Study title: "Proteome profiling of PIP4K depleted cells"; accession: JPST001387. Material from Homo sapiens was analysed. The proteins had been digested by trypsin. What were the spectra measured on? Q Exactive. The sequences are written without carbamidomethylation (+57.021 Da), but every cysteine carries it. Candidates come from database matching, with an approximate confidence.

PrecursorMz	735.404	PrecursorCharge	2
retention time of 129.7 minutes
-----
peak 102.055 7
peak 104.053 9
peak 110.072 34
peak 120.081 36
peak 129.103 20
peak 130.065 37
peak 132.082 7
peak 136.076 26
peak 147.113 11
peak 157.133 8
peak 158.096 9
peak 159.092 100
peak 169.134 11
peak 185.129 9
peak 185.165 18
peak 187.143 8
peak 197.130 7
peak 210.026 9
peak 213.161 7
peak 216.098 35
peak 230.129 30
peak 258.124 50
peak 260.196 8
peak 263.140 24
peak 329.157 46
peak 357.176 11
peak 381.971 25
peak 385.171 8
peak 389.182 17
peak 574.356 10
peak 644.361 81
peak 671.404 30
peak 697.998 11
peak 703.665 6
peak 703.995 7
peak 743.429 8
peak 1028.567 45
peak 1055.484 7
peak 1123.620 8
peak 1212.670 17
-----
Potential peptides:
1. WAALGDLVPSAELK (0.99)
Bonds covered: 7 of 13
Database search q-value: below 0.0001
From protein: TBC1 domain family member 2A (TBC1D2, Q9BYX2)
Residues: 606-619
Neutral mass: 1468.793 Da
Residues whose order the peaks leave open: W1-A2, G5-L7, P9-E12
Peak identities:
-----
peak 102.055 7 = Imm-E
peak 104.053 9 = ?
peak 110.072 34 = ?
peak 120.081 36 = ?
peak 129.103 20 = y1-H2O
peak 130.065 37 = ?
peak 132.082 7 = ?
peak 136.076 26 = ?
peak 147.113 11 = y1
peak 157.133 8 = internal AL-CO
peak 158.096 9 = ?
peak 159.092 100 = Imm-W
peak 169.134 11 = internal VP-CO
peak 185.129 9 = internal AL
peak 185.165 18 = internal LV-CO
peak 187.143 8 = ?
peak 197.130 7 = internal VP
peak 210.026 9 = ?
peak 213.161 7 = internal LV
peak 216.098 35 = ?
peak 230.129 30 = a2
peak 258.124 50 = b2
peak 260.196 8 = y2
peak 263.140 24 = ?
peak 329.157 46 = b3
peak 357.176 11 = internal ALGD
peak 381.971 25 = ?
peak 385.171 8 = internal PSAE
peak 389.182 17 = ?
peak 574.356 10 = ?
peak 644.361 81 = y6
peak 671.404 30 = ?
peak 697.998 11 = ?
peak 703.665 6 = ?
peak 703.995 7 = ?
peak 743.429 8 = y7
peak 1028.567 45 = y10
peak 1055.484 7 = ?
peak 1123.620 8 = ?
peak 1212.670 17 = ?
-----